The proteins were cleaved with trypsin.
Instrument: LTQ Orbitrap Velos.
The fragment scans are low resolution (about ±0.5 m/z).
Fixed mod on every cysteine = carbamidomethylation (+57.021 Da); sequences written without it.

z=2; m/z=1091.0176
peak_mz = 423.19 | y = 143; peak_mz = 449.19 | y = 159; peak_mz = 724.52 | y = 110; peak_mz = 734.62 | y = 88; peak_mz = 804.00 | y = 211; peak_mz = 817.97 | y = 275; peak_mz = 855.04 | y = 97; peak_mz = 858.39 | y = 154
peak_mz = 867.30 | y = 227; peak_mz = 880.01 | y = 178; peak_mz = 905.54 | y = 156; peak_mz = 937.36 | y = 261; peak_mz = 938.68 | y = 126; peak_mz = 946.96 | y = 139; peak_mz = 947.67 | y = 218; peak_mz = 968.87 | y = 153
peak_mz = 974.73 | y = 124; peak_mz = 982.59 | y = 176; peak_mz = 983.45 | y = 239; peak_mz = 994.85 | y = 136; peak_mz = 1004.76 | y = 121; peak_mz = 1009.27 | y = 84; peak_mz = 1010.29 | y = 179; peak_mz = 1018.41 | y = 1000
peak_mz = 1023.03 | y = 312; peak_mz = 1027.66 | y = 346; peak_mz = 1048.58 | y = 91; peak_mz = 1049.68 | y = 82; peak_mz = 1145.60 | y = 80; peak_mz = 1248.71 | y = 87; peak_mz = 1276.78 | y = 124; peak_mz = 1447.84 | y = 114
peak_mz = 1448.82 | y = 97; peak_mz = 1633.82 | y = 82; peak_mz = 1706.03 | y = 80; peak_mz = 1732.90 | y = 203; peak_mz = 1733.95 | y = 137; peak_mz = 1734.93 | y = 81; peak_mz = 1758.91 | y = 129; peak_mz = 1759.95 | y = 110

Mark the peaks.
- 449.19: y4
- 734.62: y6
- 905.54: y8
- 1018.41: y9
- 1758.91: y15
- 880.01: y15++
- 937.36: y16++
- 423.19: b4
- 1276.78: b11
- 1447.84: b13
- 724.52: b13++
- 1633.82: b14
- 1732.90: b15
- 946.96: b16++
- 982.59: b17++
- 1145.60: b10-H2O
- 1048.58: a9
- 1248.71: a11
- 1448.82: b13 isotope
- 1733.95: b15 isotope
- 1759.95: y15 isotope

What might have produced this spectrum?
HGLDNYRGYSLGNWVCAAK (99%)

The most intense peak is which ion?
m/z 1018.41 = y9; the last 9 residues (LGNWVCAAK), charge 1+.

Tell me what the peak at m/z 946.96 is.
mz=946.96; ion=b16++; description=the first 16 residues (HGLDNYRGYSLGNWVC), charge 2+